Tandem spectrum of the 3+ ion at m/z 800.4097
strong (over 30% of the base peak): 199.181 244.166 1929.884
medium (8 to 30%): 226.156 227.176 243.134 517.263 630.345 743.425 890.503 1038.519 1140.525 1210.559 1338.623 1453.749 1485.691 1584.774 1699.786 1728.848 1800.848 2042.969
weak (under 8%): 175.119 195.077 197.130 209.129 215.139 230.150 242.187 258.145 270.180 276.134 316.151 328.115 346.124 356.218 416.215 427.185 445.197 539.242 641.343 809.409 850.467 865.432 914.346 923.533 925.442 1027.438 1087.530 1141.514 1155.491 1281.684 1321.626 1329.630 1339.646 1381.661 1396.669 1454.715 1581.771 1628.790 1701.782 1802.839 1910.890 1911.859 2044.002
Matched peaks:
244.166 y2
416.215 y4
517.263 y5
630.345 y6
743.425 y7
890.503 y8
1453.749 y13
1581.771 y14
1728.848 y15
2044.002 y18
227.176 b2
356.218 b3
1140.525 b10
1381.661 b12
226.156 y2-H2O
199.181 a2
197.130 int. IT-H2O
215.139 int. IT
243.134 int. LE
276.134 int. FQ
316.151 int. TDV
328.115 int. ETD-H2O
346.124 int. ETD
Potential peptides:
  ILETDVFQGDIQQFLITGDPK with a sodium ion in place of a proton (+21.982 Da); the site is not settled [probable, 90%]
From protein: Collagen alpha-1(XI) chain (Col11a1, Q61245)
Taxon: Mus musculus

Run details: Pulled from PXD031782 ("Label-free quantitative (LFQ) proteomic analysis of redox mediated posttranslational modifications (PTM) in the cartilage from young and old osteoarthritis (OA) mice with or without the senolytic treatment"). The sample comes from Mus musculus. Experimental condition: strain: C57BL/6; material: knee joint cartilage; health: osteoarthritis (anterior cruciate ligament transection). The proteins underwent trypsin digestion. Mass spectrometer used: Q Exactive HF.